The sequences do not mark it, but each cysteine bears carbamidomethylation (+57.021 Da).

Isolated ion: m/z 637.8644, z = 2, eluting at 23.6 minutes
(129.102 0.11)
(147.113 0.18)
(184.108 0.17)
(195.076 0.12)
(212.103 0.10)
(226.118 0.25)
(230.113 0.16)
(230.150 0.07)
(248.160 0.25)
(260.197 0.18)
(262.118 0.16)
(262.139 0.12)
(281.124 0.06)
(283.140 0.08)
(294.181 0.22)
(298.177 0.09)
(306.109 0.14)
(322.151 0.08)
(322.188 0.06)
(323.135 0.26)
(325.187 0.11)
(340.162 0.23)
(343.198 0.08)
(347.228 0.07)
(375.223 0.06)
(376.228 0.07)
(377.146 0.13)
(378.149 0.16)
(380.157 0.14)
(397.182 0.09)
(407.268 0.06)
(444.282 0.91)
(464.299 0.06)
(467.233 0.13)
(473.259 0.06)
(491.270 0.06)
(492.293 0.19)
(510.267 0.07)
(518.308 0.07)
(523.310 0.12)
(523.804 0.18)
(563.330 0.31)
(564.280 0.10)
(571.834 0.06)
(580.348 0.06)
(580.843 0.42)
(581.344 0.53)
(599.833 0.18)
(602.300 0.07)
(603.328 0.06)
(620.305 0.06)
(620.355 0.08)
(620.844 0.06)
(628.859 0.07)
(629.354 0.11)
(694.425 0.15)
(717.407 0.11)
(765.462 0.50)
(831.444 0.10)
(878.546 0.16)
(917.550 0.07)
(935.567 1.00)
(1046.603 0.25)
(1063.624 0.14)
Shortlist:
1. NPQGLAIHPVTK [secure, 99%]
Calculated monoisotopic mass: 1273.7143 Da; Error: -0.0 ppm; Matched intensity: 72%; Cleavages seen: 11 of 11; Source protein: Glucose sorbosone dehydrogenase (Fjoh_3307, A5FEP9); Position in protein: 256-267; Species: Flavobacterium johnsoniae; Observed mass: 1273.714 Da; Order not shown by the fragments: none
Peak identities: [(147.113, "y1"), (248.160, "y2"), (347.228, "y3"), (444.282, "y4"), (581.344, "y5"), (694.425, "y6"), (765.462, "y7"), (878.546, "y8"), (935.567, "y9"), (1063.624, "y10"), (580.843, "y11^2+"), (212.103, "b2"), (340.162, "b3"), (397.182, "b4"), (510.267, "b5"), (831.444, "b8"), (129.102, "y1-H2O"), (230.150, "y2-H2O"), (563.330, "y5-H2O"), (917.550, "y9-H2O"), (1046.603, "y10-NH3"), (523.310, "y10-H2O^2+"), (523.804, "y10-NH3^2+"), (571.834, "y11-H2O^2+"), (195.076, "b2-NH3"), (322.151, "b3-H2O"), (323.135, "b3-NH3"), (380.157, "b4-NH3"), (564.280, "b6-NH3"), (184.108, "a2"), (628.859, "p-H2O^2+"), (629.354, "p-NH3^2+"), (226.118, "internal PQ"), (283.140, "internal PQG"), (298.177, "internal PVT"), (322.188, "internal AIH"), (580.348, "internal PQGLAI")]

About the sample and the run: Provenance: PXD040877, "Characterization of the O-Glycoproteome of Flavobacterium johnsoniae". The biological source of the sample is Flavobacterium johnsoniae UW101. Recorded for this sample: strain: UW101; extract: SDS-PAGE gel bands, trypsin digest. Proteins were subjected to digestion with trypsin. Acquisition instrument: Orbitrap Fusion Lumos.